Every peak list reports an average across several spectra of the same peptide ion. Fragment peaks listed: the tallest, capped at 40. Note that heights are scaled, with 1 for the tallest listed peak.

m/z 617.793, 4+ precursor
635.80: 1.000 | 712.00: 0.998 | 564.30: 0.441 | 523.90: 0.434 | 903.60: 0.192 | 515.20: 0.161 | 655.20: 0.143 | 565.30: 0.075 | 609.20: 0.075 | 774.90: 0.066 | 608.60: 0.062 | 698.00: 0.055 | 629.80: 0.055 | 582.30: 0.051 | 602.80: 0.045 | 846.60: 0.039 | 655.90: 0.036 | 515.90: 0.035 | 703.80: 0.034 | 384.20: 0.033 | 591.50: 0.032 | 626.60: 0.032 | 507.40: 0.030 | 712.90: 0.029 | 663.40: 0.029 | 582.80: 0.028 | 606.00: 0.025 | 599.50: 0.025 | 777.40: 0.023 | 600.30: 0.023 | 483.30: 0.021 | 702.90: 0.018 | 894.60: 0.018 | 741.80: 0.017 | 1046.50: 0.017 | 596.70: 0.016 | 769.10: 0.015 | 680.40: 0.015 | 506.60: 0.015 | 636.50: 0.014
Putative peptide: SVEM(ox)HHESLDAGLPGDNVGFNVK
Probability correct: 99%
Elemental formula: C105H162N30O37S
Theoretical neutral mass: 2467.1438 Da
Explained intensity: 77%
Backbone bonds with an ion: 7 of 22
Residues whose order the peaks leave open: S1-D10, A11-G12, P14-D16, F20-K23
Ions assigned:
- y4+, 507.40
- y10++, 523.90
- y5+, 564.30
- y5+ 13C, 565.30
- b10++, 591.50
- b18+++, 635.80
- b12++, 655.20
- y6+, 663.40
- b13++, 712.00
- y7+, 777.40
- b16++, 846.60
- b17++, 903.60

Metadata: The origin of the sample is Schizosaccharomyces pombe. Fragmentation was carried out by CID. Expect fragment mass errors of up to 0.5 m/z.